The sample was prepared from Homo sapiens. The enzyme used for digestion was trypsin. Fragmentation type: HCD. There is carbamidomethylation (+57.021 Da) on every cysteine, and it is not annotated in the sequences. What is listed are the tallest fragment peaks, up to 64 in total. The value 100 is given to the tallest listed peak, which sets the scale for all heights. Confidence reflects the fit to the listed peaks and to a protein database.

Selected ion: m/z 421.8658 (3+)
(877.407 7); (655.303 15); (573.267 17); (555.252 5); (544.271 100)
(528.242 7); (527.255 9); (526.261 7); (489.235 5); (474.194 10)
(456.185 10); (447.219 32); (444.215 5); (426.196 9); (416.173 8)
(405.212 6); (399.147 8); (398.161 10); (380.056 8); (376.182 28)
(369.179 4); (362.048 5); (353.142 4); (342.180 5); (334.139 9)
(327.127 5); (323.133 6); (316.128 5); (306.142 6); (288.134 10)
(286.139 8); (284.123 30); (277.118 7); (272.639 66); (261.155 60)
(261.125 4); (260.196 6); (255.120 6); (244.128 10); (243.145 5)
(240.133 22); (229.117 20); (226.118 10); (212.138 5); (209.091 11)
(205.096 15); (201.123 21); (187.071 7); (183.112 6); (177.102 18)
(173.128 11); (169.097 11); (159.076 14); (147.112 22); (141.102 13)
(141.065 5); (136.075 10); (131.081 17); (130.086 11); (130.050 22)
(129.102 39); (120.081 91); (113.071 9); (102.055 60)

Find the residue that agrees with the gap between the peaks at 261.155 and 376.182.
The gap is 115.027, which matches aspartate (D), residue mass 115.027.

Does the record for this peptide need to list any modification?
Modifications to report: none.

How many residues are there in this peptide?
12 residues.

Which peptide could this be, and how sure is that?
GTVEGFEPADNK
Est. probability: 99%

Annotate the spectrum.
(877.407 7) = y8; (655.303 15) = y6-H2O; (573.267 17) = b6-H2O; (555.252 5) = n/a; (544.271 100) = y5
(528.242 7) = n/a; (527.255 9) = n/a; (526.261 7) = y5-H2O; (489.235 5) = n/a; (474.194 10) = n/a
(456.185 10) = n/a; (447.219 32) = y4; (444.215 5) = n/a; (426.196 9) = b5-H2O; (416.173 8) = n/a
(405.212 6) = n/a; (399.147 8) = n/a; (398.161 10) = n/a; (380.056 8) = n/a; (376.182 28) = y3
(369.179 4) = b4-H2O; (362.048 5) = n/a; (353.142 4) = n/a; (342.180 5) = n/a; (334.139 9) = int. EGF
(327.127 5) = n/a; (323.133 6) = n/a; (316.128 5) = int. EGF-H2O; (306.142 6) = n/a; (288.134 10) = n/a
(286.139 8) = int. VEG; (284.123 30) = int. PAD; (277.118 7) = int. FE; (272.639 66) = y5++; (261.155 60) = y2
(261.125 4) = n/a; (260.196 6) = n/a; (255.120 6) = n/a; (244.128 10) = y2-NH3; (243.145 5) = y2-H2O
(240.133 22) = b3-H2O; (229.117 20) = int. VE; (226.118 10) = n/a; (212.138 5) = n/a; (209.091 11) = n/a
(205.096 15) = int. GF; (201.123 21) = int. TV; (187.071 7) = int. EG; (183.112 6) = int. TV-H2O; (177.102 18) = int. GF-CO
(173.128 11) = int. TV-CO; (169.097 11) = int. PA; (159.076 14) = b2; (147.112 22) = y1; (141.102 13) = int. PA-CO
(141.065 5) = b2-H2O; (136.075 10) = n/a; (131.081 17) = y2++; (130.086 11) = y1-NH3; (130.050 22) = n/a
(129.102 39) = y1-H2O; (120.081 91) = imm F; (113.071 9) = n/a; (102.055 60) = imm E

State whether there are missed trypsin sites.
Missed sites: 0.

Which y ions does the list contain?
y1, y2, y3, y4, y5 and y8.